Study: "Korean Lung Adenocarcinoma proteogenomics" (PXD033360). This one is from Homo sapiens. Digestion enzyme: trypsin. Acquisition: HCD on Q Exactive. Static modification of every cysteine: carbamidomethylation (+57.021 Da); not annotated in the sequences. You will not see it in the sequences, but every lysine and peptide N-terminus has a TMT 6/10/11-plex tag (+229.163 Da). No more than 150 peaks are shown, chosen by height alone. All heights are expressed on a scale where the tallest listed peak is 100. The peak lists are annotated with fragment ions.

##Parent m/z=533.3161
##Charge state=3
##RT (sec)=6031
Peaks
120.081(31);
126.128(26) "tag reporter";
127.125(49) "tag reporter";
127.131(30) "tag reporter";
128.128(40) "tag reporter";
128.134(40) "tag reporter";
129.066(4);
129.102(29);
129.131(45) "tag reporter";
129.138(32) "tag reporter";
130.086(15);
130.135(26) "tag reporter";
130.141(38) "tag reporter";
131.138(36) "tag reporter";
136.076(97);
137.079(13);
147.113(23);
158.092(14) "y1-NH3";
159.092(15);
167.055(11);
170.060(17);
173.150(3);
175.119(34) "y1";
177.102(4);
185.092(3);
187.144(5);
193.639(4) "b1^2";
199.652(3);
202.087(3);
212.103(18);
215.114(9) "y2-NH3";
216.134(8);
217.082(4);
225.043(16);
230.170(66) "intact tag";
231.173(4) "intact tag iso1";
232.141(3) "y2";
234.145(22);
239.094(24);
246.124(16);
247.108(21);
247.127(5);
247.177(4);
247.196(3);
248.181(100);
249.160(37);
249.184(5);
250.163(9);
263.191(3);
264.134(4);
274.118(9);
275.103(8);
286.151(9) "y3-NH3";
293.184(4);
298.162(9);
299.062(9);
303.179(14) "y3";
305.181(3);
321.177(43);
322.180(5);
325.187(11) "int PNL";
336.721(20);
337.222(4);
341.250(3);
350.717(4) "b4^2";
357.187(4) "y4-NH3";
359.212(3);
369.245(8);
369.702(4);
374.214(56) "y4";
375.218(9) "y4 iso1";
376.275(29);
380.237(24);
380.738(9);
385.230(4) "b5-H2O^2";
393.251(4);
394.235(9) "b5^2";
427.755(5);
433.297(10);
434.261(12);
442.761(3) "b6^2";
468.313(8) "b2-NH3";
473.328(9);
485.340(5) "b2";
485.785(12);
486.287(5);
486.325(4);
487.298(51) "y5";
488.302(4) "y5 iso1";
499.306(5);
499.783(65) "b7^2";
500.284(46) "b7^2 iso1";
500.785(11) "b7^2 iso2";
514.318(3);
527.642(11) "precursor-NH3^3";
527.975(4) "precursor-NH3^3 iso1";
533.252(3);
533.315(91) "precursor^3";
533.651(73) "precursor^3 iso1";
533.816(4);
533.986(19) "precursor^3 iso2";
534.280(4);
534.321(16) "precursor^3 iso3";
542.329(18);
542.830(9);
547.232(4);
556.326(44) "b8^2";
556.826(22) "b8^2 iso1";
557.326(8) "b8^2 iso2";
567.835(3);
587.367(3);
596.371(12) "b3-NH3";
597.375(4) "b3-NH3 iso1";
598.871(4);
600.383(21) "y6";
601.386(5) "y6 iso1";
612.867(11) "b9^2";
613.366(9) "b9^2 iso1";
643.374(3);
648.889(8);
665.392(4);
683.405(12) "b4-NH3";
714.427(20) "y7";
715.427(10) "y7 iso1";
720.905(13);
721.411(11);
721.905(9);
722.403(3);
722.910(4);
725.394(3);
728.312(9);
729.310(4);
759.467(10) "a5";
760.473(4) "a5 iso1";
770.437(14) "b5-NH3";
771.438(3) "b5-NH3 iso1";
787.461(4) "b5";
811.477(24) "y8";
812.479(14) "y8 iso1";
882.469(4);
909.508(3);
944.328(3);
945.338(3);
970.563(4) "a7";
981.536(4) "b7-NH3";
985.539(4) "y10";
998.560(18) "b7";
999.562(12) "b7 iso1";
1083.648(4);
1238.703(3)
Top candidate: RVQSSPNLLAAGR (99%)
Mods: only the fixed ones | Calculated mass: 1596.9263 Da | Share of listed intensity explained: 57% | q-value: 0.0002